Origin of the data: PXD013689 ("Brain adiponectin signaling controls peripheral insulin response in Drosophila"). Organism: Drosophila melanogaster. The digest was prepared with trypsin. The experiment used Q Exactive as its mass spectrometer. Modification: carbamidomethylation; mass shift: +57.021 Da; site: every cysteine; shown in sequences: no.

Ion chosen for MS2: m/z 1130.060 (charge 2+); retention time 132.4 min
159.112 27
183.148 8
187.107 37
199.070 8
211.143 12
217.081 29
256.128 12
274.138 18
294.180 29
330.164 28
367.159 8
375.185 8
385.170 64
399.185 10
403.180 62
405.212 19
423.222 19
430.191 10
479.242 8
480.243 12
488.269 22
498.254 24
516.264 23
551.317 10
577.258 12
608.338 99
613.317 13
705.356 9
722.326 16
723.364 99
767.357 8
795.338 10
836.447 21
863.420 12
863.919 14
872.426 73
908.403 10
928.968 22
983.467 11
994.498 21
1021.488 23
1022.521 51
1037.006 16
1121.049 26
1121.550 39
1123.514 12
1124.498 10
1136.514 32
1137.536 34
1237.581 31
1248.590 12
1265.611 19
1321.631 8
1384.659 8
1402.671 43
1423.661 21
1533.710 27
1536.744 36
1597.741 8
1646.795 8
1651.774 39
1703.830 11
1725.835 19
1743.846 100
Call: SVSELPIMHQDWLN[Deamidated]GKEFK
Conf.: very strong, 99%
Mods: deamidation on N14; Molecular formula: C102H155N25O31S; Explained intensity: 88%; Neutral mass: 2258.105 Da; Residues whose order the peaks leave open: S1-V2, Q10-D11, F18-K19
Labelled peaks: a2+ 159.112, internal LP-CO 183.148, b2+ 187.107, internal SE-H2O 199.070, internal LP 211.143, internal SE 217.081, b3-H2O+ 256.128, b3+ 274.138, y2+ 294.180, internal SEL 330.164, a4+ 375.185, b4-H2O+ 385.170, b4+ 403.180, y3-H2O+ 405.212, y3+ 423.222, internal N[Deamidated]GKE 430.191, internal PIMH 479.242, a5+ 488.269, b5-H2O+ 498.254, b5+ 516.264, y4+ 551.317, y5+ 608.338, b6+ 613.317, y6-H2O+ 705.356, internal PIMHQD 722.326, y6+ 723.364, y12++ 767.357, y7+ 836.447, y14-H2O++ 863.420, y14-NH3++ 863.919, y14++ 872.426, y15++ 928.968, b17++ 983.467, b9+ 994.498, y8+ 1022.521, y17++ 1037.006, prec-H2O++ 1121.049, prec-NH3++ 1121.550, b11+ 1237.581, y10-NH3+ 1248.590, y10+ 1265.611, y11-H2O+ 1384.659, y11+ 1402.671, b12+ 1423.661, y12+ 1533.710, b13+ 1536.744, y13+ 1646.795, b14+ 1651.774, y14-H2O+ 1725.835, y14+ 1743.846